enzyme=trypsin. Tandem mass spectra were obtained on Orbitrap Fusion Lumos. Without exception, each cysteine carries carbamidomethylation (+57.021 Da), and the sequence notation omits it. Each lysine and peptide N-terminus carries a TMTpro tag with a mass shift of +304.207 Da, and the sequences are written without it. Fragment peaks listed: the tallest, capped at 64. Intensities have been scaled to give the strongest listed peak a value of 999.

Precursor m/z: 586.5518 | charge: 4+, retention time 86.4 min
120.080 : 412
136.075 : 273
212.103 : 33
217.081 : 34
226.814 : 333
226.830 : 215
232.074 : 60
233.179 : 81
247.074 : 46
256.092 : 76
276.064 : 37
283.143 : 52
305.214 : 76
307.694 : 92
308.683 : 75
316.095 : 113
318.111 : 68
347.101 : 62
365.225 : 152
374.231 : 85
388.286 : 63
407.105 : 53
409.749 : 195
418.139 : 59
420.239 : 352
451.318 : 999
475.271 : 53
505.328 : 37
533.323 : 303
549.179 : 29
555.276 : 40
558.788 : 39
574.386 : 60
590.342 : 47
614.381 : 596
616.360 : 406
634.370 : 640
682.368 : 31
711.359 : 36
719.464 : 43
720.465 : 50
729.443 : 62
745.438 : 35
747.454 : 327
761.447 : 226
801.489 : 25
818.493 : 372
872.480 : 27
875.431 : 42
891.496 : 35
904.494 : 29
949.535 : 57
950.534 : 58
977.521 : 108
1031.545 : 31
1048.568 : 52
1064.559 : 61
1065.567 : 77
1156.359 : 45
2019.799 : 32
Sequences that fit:
- DITLAMDCAASEFYK (99%)
Modified residues: only the fixed ones
Elemental formula: C91[13C]14H165N19[15N]4O32S2
Calculated monoisotopic mass: 2342.1784 Da
Precursor mass error: -0.1 ppm
Matched intensity: 74%
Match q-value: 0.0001
Assigned peaks: {"451.32": "y1", "614.38": "y2", "307.69": "y2++", "761.45": "y3", "977.52": "y5", "1048.57": "y6", "420.24": "b1", "533.32": "b2", "634.37": "b3", "747.45": "b4", "818.49": "b5", "949.54": "b6", "1064.56": "b7", "872.48": "y4-H2O", "616.36": "b3-H2O", "729.44": "b4-H2O", "505.33": "a2", "719.46": "a4", "217.08": "internal-SE", "232.07": "internal-CA", "247.07": "internal-MD", "276.06": "internal-DC", "318.11": "internal-AMD", "347.10": "internal-DCA", "407.11": "internal-MDC", "418.14": "internal-DCAA", "120.08": "Imm-F", "136.08": "Imm-Y", "305.21": "intact tag", "950.53": "b6 iso1", "1065.57": "b7 iso1"}